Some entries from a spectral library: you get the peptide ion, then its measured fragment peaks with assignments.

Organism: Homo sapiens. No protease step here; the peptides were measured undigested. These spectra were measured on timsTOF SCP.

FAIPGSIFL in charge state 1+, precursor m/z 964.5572
    224.106 : 5 [PGS-H2O internal]
    233.167 : 2
    242.114 : 3 [PGS internal]
    279.172 : 1 [y2+]
    309.195 : 4
    327.204 : 10
    332.195 : 1 [b3+]
    337.189 : 9
    355.202 : 18 [IPGS internal]
    371.168 : 2
    374.197 : 2
    389.183 : 4
    392.258 : 2 [y3+]
    400.270 : 2
    401.224 : 3
    427.225 : 2
    429.244 : 2 [b4+]
    436.208 : 2
    442.244 : 4
    445.287 : 1
    456.264 : 4
    460.218 : 5
    461.229 : 2
    466.300 : 2
    474.274 : 10
    484.259 : 8
    502.269 : 19 [PGSIF internal]
    505.144 : 2
    520.276 : 2
    521.287 : 3
    527.303 : 2
    538.272 : 2
    545.307 : 4 [a6+]
    555.293 : 5 [b6-H2O+]
    556.327 : 2
    571.324 : 2
    573.307 : 16 [b6+]
    587.358 : 2
    596.350 : 2
    601.237 : 2
    615.355 : 7 [y6-H2O+]
    621.339 : 2
    633.363 : 100 [y6+]
    640.385 : 4
    649.328 : 2
    659.392 : 1
    668.371 : 4 [b7-H2O+]
    677.357 : 1
    679.308 : 1
    686.388 : 6 [b7+]
    692.366 : 3
    720.375 : 5
    746.447 : 11 [y7+]
    815.458 : 2 [b8-H2O+]
    821.414 : 4
    833.453 : 4 [b8+]
    891.495 : 2
    903.504 : 1
    919.439 : 1
    928.578 : 2
    945.517 : 3
    947.423 : 2
    947.608 : 3
    966.518 : 8
Match confidence: confident, 99%

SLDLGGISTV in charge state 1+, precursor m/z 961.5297
    286.146 : 10
    306.174 : 6 [y3+]
    316.151 : 21 [b3+]
    340.182 : 6
    343.165 : 20 [DLGG internal]
    352.201 : 9
    354.224 : 7
    355.161 : 6
    360.189 : 6
    373.176 : 14
    384.216 : 21
    398.208 : 7
    401.244 : 15 [y4-H2O+]
    412.189 : 23
    419.160 : 8
    428.249 : 6
    429.240 : 30 [b4+]
    440.250 : 12
    456.245 : 13
    458.261 : 8 [y5-H2O+]
    459.185 : 7
    461.176 : 7
    468.249 : 19 [b5-H2O+]
    469.191 : 10
    469.303 : 8
    471.247 : 9
    480.272 : 9
    486.257 : 12 [b5+]
    497.280 : 34
    507.254 : 10
    515.287 : 14 [y6-H2O+]
    516.186 : 6
    524.299 : 6
    525.271 : 41 [b6-H2O+]
    533.288 : 11 [y6+]
    535.288 : 7
    542.324 : 7
    543.278 : 100 [b6+]
    569.333 : 7
    583.317 : 6
    585.288 : 17
    610.356 : 10
    611.358 : 39
    628.366 : 62 [y7-H2O+]
    630.309 : 7
    638.347 : 23 [b7-H2O+]
    642.369 : 10
    644.304 : 25
    646.376 : 40 [y7+]
    656.363 : 72 [b7+]
    671.396 : 6
    695.339 : 6
    725.388 : 21 [b8-H2O+]
    743.391 : 15 [b8+]
    760.337 : 7
    760.414 : 6
    764.382 : 6
    799.442 : 12
    811.416 : 6
    826.431 : 8 [b9-H2O+]
    916.520 : 7
    925.507 : 17
    943.368 : 6
    943.488 : 19
Match confidence: confident, 98%

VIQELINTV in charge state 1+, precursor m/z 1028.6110
    215.136 : 3
    258.115 : 7
    330.170 : 3
    341.220 : 30 [b3+]
    343.168 : 3
    354.171 : 13
    357.183 : 3
    371.193 : 30 [IQE internal]
    424.257 : 3
    425.235 : 5
    428.260 : 6
    429.209 : 3
    439.257 : 4
    440.278 : 2
    442.269 : 7 [a4+]
    452.255 : 3 [b4-H2O+]
    453.237 : 11 [b4-NH3+]
    455.289 : 6
    466.271 : 6
    467.257 : 3
    470.263 : 100 [b4+]
    476.208 : 2
    484.281 : 24 [IQEL internal]
    494.262 : 4
    512.272 : 4
    522.364 : 3
    524.306 : 4
    537.344 : 3
    539.277 : 3
    541.337 : 7 [y5-H2O+]
    554.294 : 3
    555.353 : 20 [a5+]
    565.336 : 5 [b5-H2O+]
    566.324 : 17 [b5-NH3+]
    572.282 : 5
    583.348 : 60 [b5+]
    597.359 : 6
    598.339 : 10
    609.399 : 2
    622.308 : 3
    626.322 : 3
    651.402 : 4
    668.323 : 3
    668.440 : 4 [a6+]
    670.358 : 3
    678.421 : 2 [b6-H2O+]
    695.358 : 3
    696.430 : 17 [b6+]
    713.360 : 6
    737.391 : 4
    753.424 : 3
    764.396 : 3
    765.453 : 5
    782.403 : 6
    785.466 : 3
    798.439 : 10 [y7-H2O+]
    810.477 : 4 [b7+]
    870.454 : 3
    893.517 : 4 [b8-H2O+]
    911.532 : 13 [b8+]
    965.580 : 4
    1000.561 : 5
    1011.571 : 4 [precursor-NH3+]
    1030.523 : 4
Match confidence: confident, 99%

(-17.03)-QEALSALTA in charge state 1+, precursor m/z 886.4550
    286.176 : 1 [y3-H2O+]
    287.151 : 3
    312.116 : 2 [b3+]
    331.177 : 2
    343.198 : 1 [ALSA internal]
    349.189 : 1
    355.194 : 3
    357.215 : 1 [y4-H2O+]
    373.213 : 7 [SALT internal]
    375.208 : 2
    383.242 : 1
    397.211 : 20 [a4+]
    419.228 : 2
    425.206 : 42 [b4+]
    445.236 : 1
    462.259 : 5 [y5+]
    468.266 : 2
    484.242 : 5 [a5+]
    494.226 : 28 [b5-H2O+]
    512.236 : 22 [b5+]
    534.304 : 1
    557.333 : 1 [y6-H2O+]
    565.263 : 100 [b6-H2O+]
    575.342 : 3 [y6+]
    583.274 : 45 [b6+]
    587.333 : 2
    605.324 : 2
    646.374 : 2 [y7+]
    655.315 : 2
    678.351 : 2 [b7-H2O+]
    696.358 : 32 [b7+]
    753.385 : 2
    761.376 : 1
    769.412 : 1 [a8+]
    773.340 : 1
    779.398 : 2 [b8-H2O+]
    780.399 : 3
    797.408 : 25 [b8+]
    806.317 : 1
    824.318 : 1
    843.331 : 4
    851.406 : 2
    868.451 : 22 [precursor-H2O+]
    869.485 : 5
    875.326 : 1
Match confidence: confident, 99%

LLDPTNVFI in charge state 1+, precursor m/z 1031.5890
    285.157 : 6
    295.157 : 10
    296.127 : 11 [DPT-H2O internal]
    313.153 : 36 [PTN internal]
    314.136 : 6 [DPT internal]
    315.168 : 10 [TNV internal]
    330.175 : 5
    342.202 : 12 [b3+]
    354.170 : 7
    361.192 : 5 [NVF internal]
    384.228 : 37
    395.197 : 7
    398.227 : 5
    410.174 : 12
    412.224 : 90 [PTNV internal]
    413.216 : 12
    427.222 : 8 [LDPT internal]
    428.180 : 37 [DPTN internal]
    440.253 : 8
    459.270 : 7
    475.231 : 5
    494.295 : 7
    496.259 : 5
    497.313 : 10
    499.259 : 10
    508.234 : 7
    514.261 : 9
    522.295 : 12 [b5-H2O+]
    525.306 : 17
    527.248 : 77
    532.297 : 6
    540.304 : 20 [b5+]
    541.271 : 11
    543.258 : 6
    559.292 : 12 [PTNVF internal]
    560.293 : 19
    570.351 : 5
    588.331 : 10
    592.325 : 10
    594.324 : 14
    606.311 : 6
    609.324 : 50
    612.328 : 6
    619.314 : 32
    622.320 : 11
    623.308 : 5
    636.332 : 14 [b6-H2O+]
    637.317 : 24 [b6-NH3+]
    638.381 : 15
    640.330 : 38
    654.347 : 44 [b6+]
    672.355 : 13
    674.312 : 20
    690.382 : 52 [y6+]
    708.396 : 20
    718.380 : 7
    725.427 : 16 [a7+]
    736.388 : 33 [b7-NH3+]
    753.416 : 100 [b7+]
    770.371 : 5
    788.409 : 9
    883.465 : 8 [b8-NH3+]
    900.488 : 21 [b8+]
    1014.548 : 11 [precursor-NH3+]
Match confidence: confident, 99%

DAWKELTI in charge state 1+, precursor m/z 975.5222
    258.138 : 3
    298.157 : 3
    315.185 : 12 [WK internal]
    316.113 : 3
    345.151 : 2
    355.141 : 2
    371.234 : 3 [KEL internal]
    373.155 : 12 [b3+]
    427.256 : 4
    429.249 : 3
    439.251 : 2
    444.221 : 6 [WKE internal]
    454.264 : 6
    471.300 : 2
    472.283 : 4 [KELT internal]
    475.274 : 2 [y4+]
    500.268 : 2
    501.247 : 15 [b4+]
    514.233 : 3
    557.307 : 3 [WKEL internal]
    568.345 : 3
    585.360 : 3 [y5-H2O+]
    602.296 : 4 [a5+]
    603.371 : 36 [y5+]
    612.279 : 17 [b5-H2O+]
    613.316 : 2
    614.323 : 4
    623.334 : 2
    630.289 : 86 [b5+]
    631.356 : 5
    633.321 : 2
    640.347 : 4
    645.335 : 3
    658.356 : 5
    683.358 : 2
    685.335 : 2
    696.407 : 2
    697.075 : 2
    703.344 : 3
    713.324 : 2
    715.381 : 17 [a6+]
    725.374 : 2 [b6-H2O+]
    726.449 : 2
    727.350 : 3
    731.331 : 5
    734.374 : 2
    739.378 : 4
    743.375 : 100 [b6+]
    748.373 : 3
    774.381 : 6
    789.454 : 10 [y6+]
    791.351 : 2
    800.407 : 4
    809.385 : 2
    812.416 : 2
    816.424 : 4 [a7+]
    826.412 : 20 [b7-H2O+]
    844.424 : 50 [b7+]
    860.488 : 6 [y7+]
    862.448 : 3
    870.457 : 2
    939.511 : 3
    946.536 : 3
    957.516 : 20 [precursor-H2O+]
Match confidence: confident, 99%